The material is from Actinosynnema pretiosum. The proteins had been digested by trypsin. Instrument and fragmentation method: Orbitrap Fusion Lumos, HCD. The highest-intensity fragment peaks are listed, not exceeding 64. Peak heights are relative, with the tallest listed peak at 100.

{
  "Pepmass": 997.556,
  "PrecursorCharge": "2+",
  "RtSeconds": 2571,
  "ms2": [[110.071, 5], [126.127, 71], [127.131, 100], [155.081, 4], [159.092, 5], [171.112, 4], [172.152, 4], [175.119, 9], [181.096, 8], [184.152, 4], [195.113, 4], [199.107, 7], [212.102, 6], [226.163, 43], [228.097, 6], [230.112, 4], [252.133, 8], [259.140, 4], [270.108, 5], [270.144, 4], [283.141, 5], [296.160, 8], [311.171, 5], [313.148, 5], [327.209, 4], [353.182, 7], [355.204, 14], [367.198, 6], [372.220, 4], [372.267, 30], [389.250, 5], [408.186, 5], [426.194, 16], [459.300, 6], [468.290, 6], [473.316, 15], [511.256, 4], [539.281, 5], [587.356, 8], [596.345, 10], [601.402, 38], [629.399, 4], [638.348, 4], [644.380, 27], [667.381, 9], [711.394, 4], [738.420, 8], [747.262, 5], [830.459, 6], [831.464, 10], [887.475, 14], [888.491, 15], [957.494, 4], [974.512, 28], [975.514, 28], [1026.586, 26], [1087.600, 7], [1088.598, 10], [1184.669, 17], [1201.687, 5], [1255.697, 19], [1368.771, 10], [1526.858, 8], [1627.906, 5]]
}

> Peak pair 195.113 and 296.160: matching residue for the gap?
The residue mass of threonine (T) is 101.048, which matches the gap of 101.047.

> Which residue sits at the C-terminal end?
Arginine, written R.

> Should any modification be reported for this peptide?
No modifications to list.

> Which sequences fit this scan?
  PPTATGTLAGTPGGVDLVLTR, 90%

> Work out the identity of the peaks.
175.119 (y1+), 195.113 (b2+), 212.102 (PGG internal), 230.112 (ATG internal), 252.133 (PTA-H2O internal), 259.140 (y2-NH3+), 270.144 (PTA internal), 296.160 (b3+), 311.171 (PGGV internal), 313.148 (GTPG internal), 367.198 (b4+), 372.220 (y3-NH3+), 389.250 (y3+), 426.194 (PGGVD internal), 539.281 (PGGVDL internal), 601.402 (y5+), 1026.586 (y10+), 1184.669 (y12+), 1255.697 (y13+), 1368.771 (y14+), 1526.858 (y16+), 1627.906 (y17+)

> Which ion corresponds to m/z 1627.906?
The signal at m/z 1627.906 is annotated y17+: the last 17 residues (TGTLAGTPGGVDLVLTR), charge 1+.

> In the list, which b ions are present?
b2, b3 and b4.

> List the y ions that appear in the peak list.
y1, y3, y5, y10, y12, y13, y14, y16 and y17.

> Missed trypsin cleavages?
It has none.